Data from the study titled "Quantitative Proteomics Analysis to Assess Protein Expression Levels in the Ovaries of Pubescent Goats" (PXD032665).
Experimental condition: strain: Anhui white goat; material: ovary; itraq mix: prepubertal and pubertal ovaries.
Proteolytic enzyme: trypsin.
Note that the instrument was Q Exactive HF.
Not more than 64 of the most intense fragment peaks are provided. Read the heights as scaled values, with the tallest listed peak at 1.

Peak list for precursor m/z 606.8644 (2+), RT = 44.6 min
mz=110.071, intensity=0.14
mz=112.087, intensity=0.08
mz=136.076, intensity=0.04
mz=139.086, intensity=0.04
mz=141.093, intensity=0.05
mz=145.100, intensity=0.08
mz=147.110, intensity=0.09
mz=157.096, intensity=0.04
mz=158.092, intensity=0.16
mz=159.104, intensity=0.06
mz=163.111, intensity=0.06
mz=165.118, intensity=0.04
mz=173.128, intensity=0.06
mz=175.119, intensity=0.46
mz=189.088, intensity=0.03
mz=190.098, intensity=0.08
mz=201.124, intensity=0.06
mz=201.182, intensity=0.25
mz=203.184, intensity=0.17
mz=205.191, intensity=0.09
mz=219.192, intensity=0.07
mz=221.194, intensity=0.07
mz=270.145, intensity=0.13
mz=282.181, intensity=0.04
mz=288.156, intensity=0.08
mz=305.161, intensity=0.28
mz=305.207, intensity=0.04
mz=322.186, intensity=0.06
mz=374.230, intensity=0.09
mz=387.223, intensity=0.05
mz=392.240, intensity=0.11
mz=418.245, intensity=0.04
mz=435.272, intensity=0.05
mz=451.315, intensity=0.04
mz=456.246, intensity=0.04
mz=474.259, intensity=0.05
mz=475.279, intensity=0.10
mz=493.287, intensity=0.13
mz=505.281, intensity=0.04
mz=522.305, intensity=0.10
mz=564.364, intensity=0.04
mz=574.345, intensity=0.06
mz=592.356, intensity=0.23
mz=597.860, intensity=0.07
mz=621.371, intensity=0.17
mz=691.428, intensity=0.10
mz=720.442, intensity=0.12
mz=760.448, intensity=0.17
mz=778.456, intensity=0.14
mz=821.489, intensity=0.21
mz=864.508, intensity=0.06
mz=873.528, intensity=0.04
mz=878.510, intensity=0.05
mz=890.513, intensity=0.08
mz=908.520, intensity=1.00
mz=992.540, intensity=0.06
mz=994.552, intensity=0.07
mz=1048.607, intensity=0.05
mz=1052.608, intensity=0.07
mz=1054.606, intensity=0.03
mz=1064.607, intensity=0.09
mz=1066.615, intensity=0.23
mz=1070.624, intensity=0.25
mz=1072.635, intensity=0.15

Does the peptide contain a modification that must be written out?
Yes. To be listed: an iTRAQ 8-plex tag on the N-terminus.

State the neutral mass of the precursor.
Evaluating 2 × (m/z − 1.00728) gives 1211.714 Da.

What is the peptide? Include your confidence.
[+304.2054]-STVVSIFR
Confidence in the match: secure
Could also be: nothing close

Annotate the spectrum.
175.119 y1+ | 305.161 y2-NH3+ | 592.356 b3+ | 821.489 y7+ | 621.371 y5+ | 760.448 b5-H2O+ | 158.092 y1-NH3+ | 778.456 b5+ | 493.287 b2+ | 720.442 y6+ | 392.240 b1+ | 522.305 y4+ | 475.279 b2-H2O+ | 691.428 b4+ | 112.087 Imm-R-NH3 | 597.860 parent-H2O++ | 322.186 y2+ | 574.345 b3-H2O+ | 387.223 int. TVVS | 435.272 y3+ | 564.364 a3+ | 505.281 y4-NH3+ | 418.245 y3-NH3+ | 873.528 b6-H2O+

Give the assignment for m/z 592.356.
m/z 592.356 is b3+: the first 3 residues (STV), charge 1+.

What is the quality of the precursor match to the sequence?
That is an error of -3.2 ppm, since the calculated m/z is 606.8663.

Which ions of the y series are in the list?
y1, y2, y3, y4, y5, y6 and y7.

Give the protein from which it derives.
Protein disulfide-isomerase TMX3 (TMX3, A0A452DLH3), residues 365 to 372; it is shared, with other genes numbering 1.